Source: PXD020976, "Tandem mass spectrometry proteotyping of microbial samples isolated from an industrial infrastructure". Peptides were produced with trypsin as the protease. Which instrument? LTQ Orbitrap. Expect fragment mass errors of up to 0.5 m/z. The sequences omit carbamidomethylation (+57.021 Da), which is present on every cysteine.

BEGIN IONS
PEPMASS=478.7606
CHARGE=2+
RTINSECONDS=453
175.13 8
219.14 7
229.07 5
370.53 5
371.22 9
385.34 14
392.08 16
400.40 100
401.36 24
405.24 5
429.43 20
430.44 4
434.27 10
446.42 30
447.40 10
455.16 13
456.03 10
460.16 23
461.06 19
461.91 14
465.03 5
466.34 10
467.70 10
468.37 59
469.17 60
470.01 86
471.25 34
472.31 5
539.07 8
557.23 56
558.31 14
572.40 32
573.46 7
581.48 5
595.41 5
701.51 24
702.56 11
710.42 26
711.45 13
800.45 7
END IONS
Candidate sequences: {"GVVETAPAGR": "99%"}
Modifications: none; Elemental formula: C40H69N13O14; Precursor error: -2.1 ppm; Backbone bonds with an ion: 5 of 9; Order not shown by the fragments: G1-V2, T5-A6, P7-G9
Peak identities:
400.40: y4
470.01: prec-H2O 2+
468.37: b5-H2O
557.23: b6
572.40: y6
401.36: y4 M+1
701.51: y7
558.31: b6 M+1
385.34: b4
702.56: y7 M+1
175.13: y1
800.45: y8
573.46: y6 M+1